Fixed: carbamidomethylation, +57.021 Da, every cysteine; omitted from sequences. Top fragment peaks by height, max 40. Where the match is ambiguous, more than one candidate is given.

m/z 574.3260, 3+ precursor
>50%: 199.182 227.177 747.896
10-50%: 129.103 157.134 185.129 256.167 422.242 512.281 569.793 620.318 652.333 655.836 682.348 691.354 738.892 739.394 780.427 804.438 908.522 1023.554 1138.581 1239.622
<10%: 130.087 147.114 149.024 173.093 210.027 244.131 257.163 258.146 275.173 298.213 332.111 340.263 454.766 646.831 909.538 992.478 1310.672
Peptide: ILLAATDDKKTEFQK (near certain)
Modifications: none | Molecular formula: C77H129N19O25 | Intensity explained: 96% | Backbone bonds with an ion: 13 of 14 | Organism: Influenza B | Measured neutral mass: 1719.956 Da | Order not shown by the fragments: T11-E12
Fragment annotation:
- a2, 199.182
- b2, 227.177
- y13^2+, 747.896
- y12^2+, 691.354
- y11^2+, 655.836
- internal LA, 185.129
- y10^2+, 620.318
- y9, 1138.581
- y8^2+, 512.281
- y14^2+, 804.438
- y8, 1023.554
- y1-H2O, 129.103
- y5, 652.333
- y7, 908.522
- y13-H2O^2+ M+1, 739.394
- y6, 780.427
- y13-H2O^2+, 738.892
- internal LA-CO, 157.134
- y9^2+, 569.793
- y3, 422.242
- internal LAA, 256.167
- y12-H2O^2+, 682.348
- y10, 1239.622
- y11-H2O^2+, 646.831
- y1, 147.114
- y7^2+, 454.766
- y2-NH3, 258.146
- y11, 1310.672
- y2, 275.173
- internal LLA, 298.213
- internal DK, 244.131
- internal TDD, 332.111
- b3, 340.263
- y2-H2O, 257.163
- internal AT, 173.093
- y1-NH3, 130.087

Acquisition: Species listed for the study: Influenza B virus and Influenza B virus (B/Yamanashi/61/2008). Sample details: strain: B/Yamanashi/61/2008; extract: in-gel tryptic digest. The digestion used trypsin. Acquisition instrument: Q Exactive.